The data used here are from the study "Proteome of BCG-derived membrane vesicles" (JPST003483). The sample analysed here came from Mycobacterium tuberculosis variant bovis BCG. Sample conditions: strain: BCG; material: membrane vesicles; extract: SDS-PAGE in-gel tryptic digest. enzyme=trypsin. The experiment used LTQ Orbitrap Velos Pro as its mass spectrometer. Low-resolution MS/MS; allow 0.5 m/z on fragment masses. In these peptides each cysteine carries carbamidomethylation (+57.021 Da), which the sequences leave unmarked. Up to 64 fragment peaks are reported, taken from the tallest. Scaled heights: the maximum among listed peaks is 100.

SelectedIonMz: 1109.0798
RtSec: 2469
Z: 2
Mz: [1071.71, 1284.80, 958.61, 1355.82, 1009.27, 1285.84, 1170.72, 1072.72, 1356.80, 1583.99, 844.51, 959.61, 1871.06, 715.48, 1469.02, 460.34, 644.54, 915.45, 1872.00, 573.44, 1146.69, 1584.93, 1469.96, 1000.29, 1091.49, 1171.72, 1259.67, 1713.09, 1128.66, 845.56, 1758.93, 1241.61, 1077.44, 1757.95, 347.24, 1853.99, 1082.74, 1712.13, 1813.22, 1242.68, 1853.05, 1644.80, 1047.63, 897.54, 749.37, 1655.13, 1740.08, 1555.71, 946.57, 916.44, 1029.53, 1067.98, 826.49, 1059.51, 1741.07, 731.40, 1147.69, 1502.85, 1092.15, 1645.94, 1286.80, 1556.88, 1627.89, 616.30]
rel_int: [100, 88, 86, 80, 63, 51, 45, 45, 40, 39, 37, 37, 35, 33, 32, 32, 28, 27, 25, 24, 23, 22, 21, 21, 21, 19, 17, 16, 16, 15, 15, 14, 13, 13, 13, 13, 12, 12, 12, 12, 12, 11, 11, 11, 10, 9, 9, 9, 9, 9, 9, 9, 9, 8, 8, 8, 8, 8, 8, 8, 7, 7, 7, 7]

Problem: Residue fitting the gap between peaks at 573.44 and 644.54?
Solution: Here the gap is 71.10, a match for alanine (A) with its residue mass of 71.04.

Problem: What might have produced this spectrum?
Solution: TVGM(+15.99)TGADLANVINEAALLTAR - 99%

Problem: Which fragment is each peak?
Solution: y3 347.24, y4 460.34, y5 573.44, b7-H2O 616.30, y6 644.54, y7 715.48, b8-H2O 731.40, b8 749.37, y8-H2O 826.49, y8 844.51, y8 M+1 845.56, b10-H2O 915.45, b10-H2O M+1 916.44, y9 958.61, y9 M+1 959.61, y20-H2O++ 1000.29, y20++ 1009.27, b11-H2O 1029.53, b11 1047.63, y10 1071.71, y10 M+1 1072.72, b12-H2O 1128.66, b12 1146.69, b12 M+1 1147.69, y11 1170.72, y11 M+1 1171.72, b13-H2O 1241.61, b13 1259.67, y12 1284.80, y12 M+1 1285.84, y13 1355.82, y13 M+1 1356.80, y14 1469.02, y14 M+1 1469.96, b15 1502.85, b16-H2O 1555.71, y15 1583.99, y15 M+1 1584.93, b17-NH3 1627.89, b17 1644.80, b17 M+1 1645.94, y16 1655.13, y17 1712.13, y17 M+1 1713.09, b18 1757.95, b18 M+1 1758.93, y18 1813.22, b19-H2O 1853.05, b19 1871.06, b19 M+1 1872.00

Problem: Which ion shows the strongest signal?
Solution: For m/z 1071.71, the assignment is y10: the last 10 residues (INEAALLTAR), charge 1+.

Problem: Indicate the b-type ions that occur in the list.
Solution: b8, b11, b12, b13, b15, b17, b18 and b19.

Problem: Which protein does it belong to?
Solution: ATP-dependent zinc metalloprotease FtsH (ftsH, P9WQN3), residues 364 to 385.